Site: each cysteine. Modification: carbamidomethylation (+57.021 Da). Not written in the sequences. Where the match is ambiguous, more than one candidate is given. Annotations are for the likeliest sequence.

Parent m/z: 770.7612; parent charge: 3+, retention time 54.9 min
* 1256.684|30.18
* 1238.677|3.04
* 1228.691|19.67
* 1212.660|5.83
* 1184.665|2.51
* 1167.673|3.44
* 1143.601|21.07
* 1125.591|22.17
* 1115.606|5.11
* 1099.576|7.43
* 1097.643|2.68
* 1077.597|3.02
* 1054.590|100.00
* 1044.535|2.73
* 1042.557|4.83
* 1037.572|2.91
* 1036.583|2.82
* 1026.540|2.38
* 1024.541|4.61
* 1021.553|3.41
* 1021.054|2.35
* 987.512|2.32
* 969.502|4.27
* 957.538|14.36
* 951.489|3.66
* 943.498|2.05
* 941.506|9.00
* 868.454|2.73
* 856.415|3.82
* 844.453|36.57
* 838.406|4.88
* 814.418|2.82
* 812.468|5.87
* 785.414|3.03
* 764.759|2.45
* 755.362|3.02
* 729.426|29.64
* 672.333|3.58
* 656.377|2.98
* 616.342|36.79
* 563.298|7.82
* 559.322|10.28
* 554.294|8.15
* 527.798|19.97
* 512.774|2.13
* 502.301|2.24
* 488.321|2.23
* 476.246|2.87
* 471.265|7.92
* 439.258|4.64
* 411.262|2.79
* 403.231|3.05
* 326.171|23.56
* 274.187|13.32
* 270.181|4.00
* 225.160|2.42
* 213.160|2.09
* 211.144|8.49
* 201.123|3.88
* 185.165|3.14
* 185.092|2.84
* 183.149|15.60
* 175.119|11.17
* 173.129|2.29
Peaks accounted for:
175.119 → y1
274.187 → y2
403.231 → y3
502.301 → y4
559.322 → y5
616.342 → y6
729.426 → y7
844.453 → y8
957.538 → y9
1054.590 → y10
527.798 → y10++
1167.673 → y11
1021.054 → y19++
1077.597 → y20++
270.181 → b3
812.468 → b8
941.506 → b9
1042.557 → b10
1143.601 → b11
1256.684 → b12
1036.583 → y10-H2O
1037.572 → y10-NH3
1024.541 → b10-H2O
512.774 → b10-H2O++
1125.591 → b11-H2O
563.298 → b11-H2O++
1238.677 → b12-H2O
1115.606 → a11
1228.691 → a12
764.759 → precursor-H2O+++
173.129 → internal LS-CO
183.149 → internal LP-CO
185.165 → internal VL-CO
201.123 → internal LS
211.144 → internal LP
213.160 → internal VL
326.171 → internal PLD
439.258 → internal LPLD
1021.553 → y19++ M+1
Rank 1: GVLSGRLEETTLPLDLGGVEVR
ID confidence: 99%
Calculated mass: 2309.2591 Da
Error: +1.2 ppm
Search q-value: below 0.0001
Order not shown by the fragments: G1-V2, S4-E8

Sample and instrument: Sampled organism(s): Frankia alni ACN14a. The sample: strain: ACN14a. The protein sample was treated with trypsin for digestion. Data acquired on Q Exactive.